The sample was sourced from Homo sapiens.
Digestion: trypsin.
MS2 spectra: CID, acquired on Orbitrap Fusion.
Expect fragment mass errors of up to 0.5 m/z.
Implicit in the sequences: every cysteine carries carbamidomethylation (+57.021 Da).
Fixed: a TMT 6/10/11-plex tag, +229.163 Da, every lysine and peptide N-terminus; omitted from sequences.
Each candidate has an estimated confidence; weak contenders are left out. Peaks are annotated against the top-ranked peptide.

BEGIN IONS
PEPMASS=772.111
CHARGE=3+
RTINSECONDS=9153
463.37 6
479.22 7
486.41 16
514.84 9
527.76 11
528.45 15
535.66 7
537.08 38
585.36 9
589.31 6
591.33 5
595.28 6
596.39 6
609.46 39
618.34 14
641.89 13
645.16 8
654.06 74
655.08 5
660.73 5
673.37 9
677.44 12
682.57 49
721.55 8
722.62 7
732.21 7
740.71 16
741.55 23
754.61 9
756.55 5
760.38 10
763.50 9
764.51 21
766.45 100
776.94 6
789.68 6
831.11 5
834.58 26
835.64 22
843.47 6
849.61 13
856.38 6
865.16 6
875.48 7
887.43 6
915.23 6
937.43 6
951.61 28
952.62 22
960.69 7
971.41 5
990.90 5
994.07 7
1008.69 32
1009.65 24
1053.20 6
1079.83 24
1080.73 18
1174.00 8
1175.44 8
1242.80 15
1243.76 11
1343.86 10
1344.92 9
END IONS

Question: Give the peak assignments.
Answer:
951.61: y9
1008.69: y10
1079.83: y11
1242.80: y12
1343.86: y13
721.55: b5
834.58: b6
486.41: b7^2
537.08: b8^2
618.34: b9^2
654.06: b10^2
682.57: b11^2
831.11: b14^2
645.16: b10-18^2
673.37: b11-18^2
766.45: precursor-18^3
952.62: y9 M+1
1009.65: y10 M+1
1080.73: y11 M+1
1243.76: y12 M+1
1344.92: y13 M+1

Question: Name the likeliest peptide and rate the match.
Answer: YGASLLHTYAGPSLLVLGPR, high, 99%

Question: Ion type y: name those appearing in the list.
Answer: y9, y10, y11, y12 and y13.

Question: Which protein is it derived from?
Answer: Unconventional myosin-XVIIIa (MYO18A, Q92614), residues 429 to 448.

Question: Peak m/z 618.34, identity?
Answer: The annotation at m/z 618.34 is b9^2, which stands for the first 9 residues (YGASLLHTY), charge 2+.